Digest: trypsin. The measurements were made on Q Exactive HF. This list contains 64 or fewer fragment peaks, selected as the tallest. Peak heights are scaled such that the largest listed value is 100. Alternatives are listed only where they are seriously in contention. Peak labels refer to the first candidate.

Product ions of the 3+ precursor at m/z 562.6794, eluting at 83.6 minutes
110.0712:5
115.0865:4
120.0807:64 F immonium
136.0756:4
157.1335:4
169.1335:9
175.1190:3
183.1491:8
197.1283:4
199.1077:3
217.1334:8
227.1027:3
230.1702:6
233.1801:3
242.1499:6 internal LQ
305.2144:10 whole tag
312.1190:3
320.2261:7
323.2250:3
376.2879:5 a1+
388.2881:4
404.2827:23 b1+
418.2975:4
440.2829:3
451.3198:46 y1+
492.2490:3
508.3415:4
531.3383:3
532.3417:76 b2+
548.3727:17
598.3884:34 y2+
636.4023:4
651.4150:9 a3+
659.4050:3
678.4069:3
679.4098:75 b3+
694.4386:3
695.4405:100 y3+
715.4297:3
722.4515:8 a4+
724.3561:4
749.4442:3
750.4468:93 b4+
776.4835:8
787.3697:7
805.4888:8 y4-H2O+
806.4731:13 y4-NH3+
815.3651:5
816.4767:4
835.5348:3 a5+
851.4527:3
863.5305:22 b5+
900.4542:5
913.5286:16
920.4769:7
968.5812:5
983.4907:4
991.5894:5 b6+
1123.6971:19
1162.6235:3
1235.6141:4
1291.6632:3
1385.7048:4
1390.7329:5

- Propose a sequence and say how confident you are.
  1) [TMTpro]-VQFALQPFK[TMTpro]	99%